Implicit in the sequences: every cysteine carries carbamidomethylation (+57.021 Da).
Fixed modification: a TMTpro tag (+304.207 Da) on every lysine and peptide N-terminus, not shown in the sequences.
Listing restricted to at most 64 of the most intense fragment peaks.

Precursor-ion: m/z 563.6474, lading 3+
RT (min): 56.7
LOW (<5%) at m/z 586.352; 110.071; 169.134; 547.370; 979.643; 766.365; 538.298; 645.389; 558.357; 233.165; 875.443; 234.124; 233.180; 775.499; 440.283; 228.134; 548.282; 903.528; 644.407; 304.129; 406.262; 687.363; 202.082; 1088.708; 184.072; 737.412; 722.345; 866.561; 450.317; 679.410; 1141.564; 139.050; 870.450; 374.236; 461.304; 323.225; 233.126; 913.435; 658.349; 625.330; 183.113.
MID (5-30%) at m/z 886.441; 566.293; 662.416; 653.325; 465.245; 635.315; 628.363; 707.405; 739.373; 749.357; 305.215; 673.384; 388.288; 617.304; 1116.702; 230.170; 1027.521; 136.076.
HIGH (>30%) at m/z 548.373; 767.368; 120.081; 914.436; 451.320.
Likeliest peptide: CTSNFLNPK
Posterior probability: 99%
Calculated monoisotopic mass: 1687.9213 Da; Precursor error: -0.5 ppm; Explained intensity: 79%; Bonds covered: 8 of 8; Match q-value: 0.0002; Protein: Sortilin (Sort1, O54861); Position in protein: 738-746; Species: Rattus norvegicus; Neutral mass: 1687.920 Da
Marked peaks:
120.081 imm(F)
184.072 SN-H2O internal
202.082 SN internal
228.134 LN internal
305.215 whole tag
451.320 y1
465.245 b1
538.298 a2
548.282 b2-H2O
548.373 y2
566.293 b2
625.330 a3
635.315 b3-H2O
644.407 y3-H2O
645.389 y3-NH3
653.325 b3
662.416 y3
739.373 a4
749.357 b4-H2O
767.368 b4
775.499 y4
886.441 a5
914.436 b5
1027.521 b6
1141.564 b7

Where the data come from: Sample organism: Rattus norvegicus. Sample conditions: material: hippocampus; time: young adult (8 weeks old at start); tmt mix: ethanol gavage and water gavage rats; fraction: 13. Peptides were generated by digestion with trypsin. Data acquired on Q Exactive HF.